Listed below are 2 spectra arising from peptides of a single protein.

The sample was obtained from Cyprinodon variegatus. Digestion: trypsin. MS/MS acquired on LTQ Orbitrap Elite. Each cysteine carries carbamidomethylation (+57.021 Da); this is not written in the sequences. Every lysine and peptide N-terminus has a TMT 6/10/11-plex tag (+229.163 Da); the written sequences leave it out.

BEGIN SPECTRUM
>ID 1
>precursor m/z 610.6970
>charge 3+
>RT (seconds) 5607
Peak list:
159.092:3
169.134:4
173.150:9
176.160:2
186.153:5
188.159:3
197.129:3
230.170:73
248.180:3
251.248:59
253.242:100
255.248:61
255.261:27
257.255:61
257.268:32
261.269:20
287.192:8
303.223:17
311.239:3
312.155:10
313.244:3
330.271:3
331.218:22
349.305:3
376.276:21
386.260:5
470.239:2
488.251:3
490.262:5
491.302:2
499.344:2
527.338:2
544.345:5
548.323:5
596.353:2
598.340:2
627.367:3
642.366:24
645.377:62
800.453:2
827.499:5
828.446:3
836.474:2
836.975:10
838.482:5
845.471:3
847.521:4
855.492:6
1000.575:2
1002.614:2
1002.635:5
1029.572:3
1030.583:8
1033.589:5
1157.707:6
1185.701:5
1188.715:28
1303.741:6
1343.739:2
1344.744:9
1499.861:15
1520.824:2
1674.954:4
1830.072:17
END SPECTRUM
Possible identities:
* TPVDWKPGDK | 99%
Identified fragments: 159.092 Imm-W | 230.170 cleaved tag | 303.223 a1 | 312.155 int PVD | 331.218 b1 | 376.276 y1 | 491.302 y2 | 499.344 a3 | 527.338 b3 | 548.323 y3 | 627.367 y4-18 | 642.366 b4 | 645.377 y4 | 800.453 a5 | 828.446 b5 | 855.492 int PVDWK | 1002.635 y5 | 1157.707 a6 | 1185.701 b6 | 1188.715 y6 | 1303.741 y7 | 1499.861 y9 | 1830.072 parent

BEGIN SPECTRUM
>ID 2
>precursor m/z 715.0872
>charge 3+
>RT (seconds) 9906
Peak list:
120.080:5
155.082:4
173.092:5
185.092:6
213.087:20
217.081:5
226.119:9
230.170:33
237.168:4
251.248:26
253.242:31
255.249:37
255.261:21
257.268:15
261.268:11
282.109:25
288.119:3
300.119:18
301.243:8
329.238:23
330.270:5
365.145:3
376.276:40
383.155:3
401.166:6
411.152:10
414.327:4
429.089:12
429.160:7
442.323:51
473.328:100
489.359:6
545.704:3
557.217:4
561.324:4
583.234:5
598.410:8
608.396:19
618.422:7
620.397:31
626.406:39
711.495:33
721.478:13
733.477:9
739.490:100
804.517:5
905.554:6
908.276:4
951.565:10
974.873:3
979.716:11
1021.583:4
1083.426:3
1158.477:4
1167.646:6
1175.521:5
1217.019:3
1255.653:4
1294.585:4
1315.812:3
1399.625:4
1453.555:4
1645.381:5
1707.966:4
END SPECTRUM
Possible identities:
* VIPSLPDSEATALFPK | 99%
Identified fragments: 120.080 Imm-F | 155.082 int AT-18 | 173.092 int AT | 185.092 int PS | 213.087 int PD | 217.081 int SE | 230.170 cleaved tag | 237.168 y2^2+ | 282.109 int PDS-18 | 288.119 int SEA | 300.119 int PDS | 301.243 a1 | 329.238 b1 | 376.276 y1 | 414.327 a2 | 429.160 int PDSE | 442.323 b2 | 473.328 y2 | 598.410 a4 | 608.396 b4-18 | 620.397 y3 | 626.406 b4 | 711.495 a5 | 721.478 b5-18 | 733.477 y4 | 739.490 b5 | 804.517 y5 | 951.565 b7 | 1167.646 b9

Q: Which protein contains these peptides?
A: Peroxiredoxin-6 (A0A3Q2E494).

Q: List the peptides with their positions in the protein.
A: TPVDWKPGDK (175-184), VIPSLPDSEATALFPK (187-202).

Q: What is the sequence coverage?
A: The sequence coverage is 26 of 221 residues, equal to 12%.